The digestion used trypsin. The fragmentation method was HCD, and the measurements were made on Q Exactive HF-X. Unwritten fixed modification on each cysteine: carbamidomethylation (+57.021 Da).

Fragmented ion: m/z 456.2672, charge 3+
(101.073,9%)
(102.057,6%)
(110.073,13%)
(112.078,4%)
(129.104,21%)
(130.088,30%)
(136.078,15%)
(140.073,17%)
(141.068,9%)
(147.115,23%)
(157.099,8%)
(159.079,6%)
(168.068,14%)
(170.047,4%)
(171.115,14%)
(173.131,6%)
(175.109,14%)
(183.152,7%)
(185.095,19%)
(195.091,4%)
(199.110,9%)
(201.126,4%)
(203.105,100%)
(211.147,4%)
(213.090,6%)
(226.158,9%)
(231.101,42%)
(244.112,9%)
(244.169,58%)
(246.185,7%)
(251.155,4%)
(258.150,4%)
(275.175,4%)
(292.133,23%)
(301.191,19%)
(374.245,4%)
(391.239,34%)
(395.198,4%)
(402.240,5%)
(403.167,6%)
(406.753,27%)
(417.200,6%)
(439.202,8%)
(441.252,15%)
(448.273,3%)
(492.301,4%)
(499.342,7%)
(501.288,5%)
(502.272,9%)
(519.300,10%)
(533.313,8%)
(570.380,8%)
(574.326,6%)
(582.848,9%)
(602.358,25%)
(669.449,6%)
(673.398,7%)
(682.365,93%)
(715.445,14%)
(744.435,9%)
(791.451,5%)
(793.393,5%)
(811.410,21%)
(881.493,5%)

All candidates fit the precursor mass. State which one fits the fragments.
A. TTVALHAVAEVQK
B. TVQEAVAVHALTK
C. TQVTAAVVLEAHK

Answer: A

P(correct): 99%
Interpreted peaks:
101.073 → imm(Q)
102.057 → imm(E)
110.073 → imm(H)
129.104 → y1-H2O
130.088 → y1-NH3
147.115 → y1
175.109 → a2
185.095 → b2-H2O
203.105 → b2
258.150 → y2-NH3
275.175 → y2
374.245 → y3
441.252 → y8²⁺
533.313 → y10²⁺
574.326 → y5
582.848 → y11²⁺
673.398 → y6
744.435 → y7
881.493 → y8
Another precursor seems to contribute: TEYQFPK, charge 2, m/z 456.73; its peaks: b2 231.101, y2 244.169, y3 391.239, y4 519.300, y5 682.365, y6 811.410